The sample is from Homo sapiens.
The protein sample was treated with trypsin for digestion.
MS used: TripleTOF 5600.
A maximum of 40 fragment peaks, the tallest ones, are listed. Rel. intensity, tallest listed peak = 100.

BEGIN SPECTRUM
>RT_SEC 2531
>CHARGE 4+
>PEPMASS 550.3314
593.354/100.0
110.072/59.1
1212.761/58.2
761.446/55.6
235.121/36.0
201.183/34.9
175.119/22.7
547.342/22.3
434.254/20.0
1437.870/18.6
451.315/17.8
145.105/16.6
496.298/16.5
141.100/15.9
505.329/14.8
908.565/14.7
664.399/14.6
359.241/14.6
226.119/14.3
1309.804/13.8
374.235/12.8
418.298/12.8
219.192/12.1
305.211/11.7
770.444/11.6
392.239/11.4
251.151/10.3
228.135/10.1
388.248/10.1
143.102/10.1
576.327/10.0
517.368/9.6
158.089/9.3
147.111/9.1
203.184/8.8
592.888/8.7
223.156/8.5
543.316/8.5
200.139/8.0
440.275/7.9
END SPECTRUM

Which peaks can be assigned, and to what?
175.119 y1 +R, 359.241 y3 +LA, 496.298 y4 +H, 593.354 y5 +P, 664.399 y6 +A, 761.446 y7 +P, 392.239 b1 +[iTRAQ8plex]-S, 505.329 b2 +I, 1212.761 b8, 1309.804 b9 +P, 1437.870 b10 +Q, 576.327 y5-NH3, 223.156 int(HL-CO), 226.119 int(PQ), 235.121 int(PH), 251.151 int(HL), 110.072 immonium H, 305.211 tag ion

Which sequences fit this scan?
1) [iTRAQ8plex]-SIVIRPLEPQPAPHLAR, probability 0.99